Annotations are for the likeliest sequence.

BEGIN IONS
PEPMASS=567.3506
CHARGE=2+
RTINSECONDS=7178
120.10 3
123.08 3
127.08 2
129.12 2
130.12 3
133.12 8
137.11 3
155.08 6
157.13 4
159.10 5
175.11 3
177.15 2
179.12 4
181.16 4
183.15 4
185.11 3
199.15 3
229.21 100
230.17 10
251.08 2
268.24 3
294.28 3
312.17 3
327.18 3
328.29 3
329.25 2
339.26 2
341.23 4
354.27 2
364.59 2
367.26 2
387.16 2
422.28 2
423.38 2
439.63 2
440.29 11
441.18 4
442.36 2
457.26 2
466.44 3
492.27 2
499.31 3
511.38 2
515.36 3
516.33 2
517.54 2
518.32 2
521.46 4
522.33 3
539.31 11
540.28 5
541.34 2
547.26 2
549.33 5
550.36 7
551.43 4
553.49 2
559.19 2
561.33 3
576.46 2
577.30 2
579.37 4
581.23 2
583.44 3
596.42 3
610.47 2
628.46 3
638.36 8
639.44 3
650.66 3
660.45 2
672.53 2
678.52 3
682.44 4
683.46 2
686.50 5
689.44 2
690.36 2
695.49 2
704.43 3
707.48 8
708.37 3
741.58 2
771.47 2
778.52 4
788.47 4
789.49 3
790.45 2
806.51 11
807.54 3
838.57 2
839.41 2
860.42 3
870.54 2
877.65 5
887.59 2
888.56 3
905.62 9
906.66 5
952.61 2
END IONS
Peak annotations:
ion	m/z
a2	127.08
b2-H2O	137.11
b2	155.08
y2	229.21
b3	268.24
y3	328.29
b6-H2O	561.33
b6	579.37
b7-H2O	689.44
b7	707.48
b7 isotope	708.37
b8-H2O	788.47
b8	806.51
b8 isotope	807.54
b9-H2O	887.59
b9-NH3	888.56
b9	905.62
b9 isotope	906.66
Possible identities:
* GPLPTLQVVPL, 99%
Calculated monoisotopic mass: 1132.6856 Da
Intensity explained: 40%
Bonds covered: 6 of 10
From protein: E3 ubiquitin ligase TRAF3IP2 (TRAF3IP2, O43734)
Protein positions: 564-574
Precursor neutral mass: 1132.687 Da

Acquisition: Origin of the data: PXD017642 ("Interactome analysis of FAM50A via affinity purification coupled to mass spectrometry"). Taxon: Homo sapiens. Sample details: strain: HEK-293T/17; material: cells, whole-cell extract; extract: streptavidin affinity purification, on-bead tryptic digest. Enzymatic digestion was performed using trypsin. Fragmentation by HCD; spectra measured on Orbitrap Fusion. Fragment tolerance: 0.5 m/z.